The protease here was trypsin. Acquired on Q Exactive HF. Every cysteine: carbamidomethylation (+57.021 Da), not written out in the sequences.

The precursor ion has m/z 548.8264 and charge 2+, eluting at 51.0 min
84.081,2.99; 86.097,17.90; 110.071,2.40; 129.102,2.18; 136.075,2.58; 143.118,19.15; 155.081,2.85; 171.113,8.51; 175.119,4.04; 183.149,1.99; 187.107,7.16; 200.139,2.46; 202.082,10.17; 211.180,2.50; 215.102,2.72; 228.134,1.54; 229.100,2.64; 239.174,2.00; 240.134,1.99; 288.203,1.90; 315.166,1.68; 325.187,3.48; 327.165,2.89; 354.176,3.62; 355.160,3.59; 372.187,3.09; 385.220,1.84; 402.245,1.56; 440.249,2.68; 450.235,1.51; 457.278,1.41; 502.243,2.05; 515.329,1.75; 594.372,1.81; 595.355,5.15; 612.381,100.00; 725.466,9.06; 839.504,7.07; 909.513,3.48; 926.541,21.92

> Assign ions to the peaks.
86.097 imm. L/I; 143.118 a2; 171.113 b2; 175.119 y1; 200.139 internal NI-CO; 202.082 internal SN; 228.134 internal NI; 240.134 b3-H2O; 288.203 y2; 315.166 internal ISN; 325.187 internal NIP; 354.176 b4-H2O; 355.160 b4-NH3; 372.187 b4; 385.220 y3-NH3; 402.245 y3; 515.329 y4; 595.355 y5-NH3; 612.381 y5; 725.466 y6; 839.504 y7; 909.513 y8-NH3; 926.541 y8

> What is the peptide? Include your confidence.
GISNIPINLR (almost certain)

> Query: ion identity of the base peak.
Identity of m/z 612.381: y5 - the last 5 residues (PINLR), charge 1+.